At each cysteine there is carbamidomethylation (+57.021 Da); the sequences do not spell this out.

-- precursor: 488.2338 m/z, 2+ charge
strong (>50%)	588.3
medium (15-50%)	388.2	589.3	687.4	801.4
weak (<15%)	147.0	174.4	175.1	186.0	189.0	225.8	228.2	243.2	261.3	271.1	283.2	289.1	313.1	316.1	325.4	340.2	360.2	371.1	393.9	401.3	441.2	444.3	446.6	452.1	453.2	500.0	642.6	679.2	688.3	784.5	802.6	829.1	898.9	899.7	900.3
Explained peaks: y3 at 441.2, y4 at 588.3, y5 at 687.4, y6 at 801.4, y6++ at 401.3, b2 at 175.1, b3 at 289.1, b4 at 388.2, b3-H2O at 271.1, b4-NH3 at 371.1, a3 at 261.3, a4 at 360.2, y4 iso1 at 589.3, y5 iso1 at 688.3, y6 iso1 at 802.6
Rank 1: SSNVFM[Oxidation]FK
Confidence in the match: 0.99
Mods: oxidation on M6
Chemical formula: C44H66N10O13S
Precursor mass error: -0.1 ppm
Explained intensity: 68%
Bonds covered: 4 of 7
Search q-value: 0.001
Protein: Penicillin-binding protein 2A (pbpA, P54488)
Residues: 451-458
Measured neutral mass: 974.453 Da

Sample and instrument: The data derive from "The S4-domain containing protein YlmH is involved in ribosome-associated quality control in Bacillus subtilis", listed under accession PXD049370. Sample: Bacillus subtilis subsp. subtilis str. 168. The study looks for new ribosome rescue factors in Bacillus subtilis and identifies YlmH as a ribosome-associated quality control factor. Proteomics of anti-FLAG pull-downs (YlmH-FLAG, other tagged proteins and an untagged control) confirmed that YlmH co-purifies with 50S ribosomal subunit proteins. The protease here was trypsin. The peptides were measured on Q Exactive Plus. Fragment masses are of low resolution, good to about 0.5 m/z.